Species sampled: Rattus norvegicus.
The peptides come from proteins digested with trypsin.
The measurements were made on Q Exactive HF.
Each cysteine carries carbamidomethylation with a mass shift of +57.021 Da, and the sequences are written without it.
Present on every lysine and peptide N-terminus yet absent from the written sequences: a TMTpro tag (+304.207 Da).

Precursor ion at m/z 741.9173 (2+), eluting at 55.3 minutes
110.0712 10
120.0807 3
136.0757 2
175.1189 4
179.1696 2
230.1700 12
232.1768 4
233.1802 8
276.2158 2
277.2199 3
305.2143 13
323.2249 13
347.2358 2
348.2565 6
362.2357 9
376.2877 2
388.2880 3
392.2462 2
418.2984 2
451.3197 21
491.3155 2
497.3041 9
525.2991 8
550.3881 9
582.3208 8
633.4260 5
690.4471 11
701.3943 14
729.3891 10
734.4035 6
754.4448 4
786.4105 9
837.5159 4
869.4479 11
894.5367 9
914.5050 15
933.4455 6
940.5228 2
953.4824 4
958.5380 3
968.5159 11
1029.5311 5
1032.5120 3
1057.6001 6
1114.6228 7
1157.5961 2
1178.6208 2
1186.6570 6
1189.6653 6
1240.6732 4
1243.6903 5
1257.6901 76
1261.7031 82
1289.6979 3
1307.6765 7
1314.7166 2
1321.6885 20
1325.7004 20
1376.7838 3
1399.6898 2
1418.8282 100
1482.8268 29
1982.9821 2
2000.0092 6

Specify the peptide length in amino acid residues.
A total of 8 residues.

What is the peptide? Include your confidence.
GYGFGM[Oxidation]VK 99%

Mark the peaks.
120.0807 is F immonium, 136.0757 is Y immonium, 305.2143 is intact tag, 362.2357 is b1, 451.3197 is y1, 497.3041 is a2, 525.2991 is b2, 550.3881 is y2, 582.3208 is b3, 633.4260 is y3-CH4SO, 690.4471 is y4-CH4SO, 701.3943 is a4, 729.3891 is b4, 754.4448 is y4, 786.4105 is b5, 837.5159 is y5-CH4SO, 869.4479 is b6-CH4SO, 894.5367 is y6-CH4SO, 933.4455 is b6, 958.5380 is y6, 968.5159 is b7-CH4SO, 1032.5120 is b7, 1057.6001 is y7-CH4SO, 1482.8268 is precursor

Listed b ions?
b1, b2, b3, b4, b5, b6 and b7.

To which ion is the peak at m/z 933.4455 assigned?
The ion at m/z 933.4455 is b6, corresponding to the first 6 residues (GYGFGM), charge 1+.

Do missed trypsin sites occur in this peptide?
No.